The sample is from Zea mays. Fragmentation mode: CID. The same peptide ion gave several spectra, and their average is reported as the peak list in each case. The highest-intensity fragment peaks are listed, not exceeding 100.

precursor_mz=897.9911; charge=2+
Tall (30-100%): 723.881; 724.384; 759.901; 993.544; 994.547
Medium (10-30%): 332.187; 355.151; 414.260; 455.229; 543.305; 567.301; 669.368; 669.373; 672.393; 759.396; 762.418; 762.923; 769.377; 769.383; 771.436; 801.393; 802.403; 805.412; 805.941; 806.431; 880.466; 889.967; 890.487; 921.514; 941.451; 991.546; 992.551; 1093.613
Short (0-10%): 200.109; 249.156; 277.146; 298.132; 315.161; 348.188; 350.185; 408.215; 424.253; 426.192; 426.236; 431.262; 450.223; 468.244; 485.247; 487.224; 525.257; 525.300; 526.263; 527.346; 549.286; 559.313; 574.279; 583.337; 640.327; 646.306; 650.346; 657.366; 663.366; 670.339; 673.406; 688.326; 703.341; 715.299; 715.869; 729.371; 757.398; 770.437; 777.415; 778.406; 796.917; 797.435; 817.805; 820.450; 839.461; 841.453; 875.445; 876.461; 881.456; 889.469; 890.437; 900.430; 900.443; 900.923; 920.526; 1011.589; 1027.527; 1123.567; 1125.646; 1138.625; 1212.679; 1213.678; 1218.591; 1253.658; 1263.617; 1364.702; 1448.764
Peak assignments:
332.187  y3+ +QGK
431.262  y4+ +V
559.313  y5+ +Q
672.393  y6+ +L
920.526  y8+ +TF
991.546  y9+ +A
1138.625  y10+ +F
777.415  y14++
543.305  b6+
657.366  b7+ +N
875.445  b9+ +FA
1123.567  b11+ +TF
1364.702  b13+ +LQ
315.161  y3-NH3+
839.461  y16-H2O++
525.300  b6-H2O+
640.327  b7-NH3+
889.469  parent-NH3++
673.406  y6+ M+1
876.461  b9+ M+1
889.967  parent-NH3++ M+1
Interpretation: VAATSLNFATFLQVQGK
Chance of being right: 90%
Modified residues: none
Elemental formula: C82H131N21O24
Explained intensity: 16%
Bond coverage: 9 of 16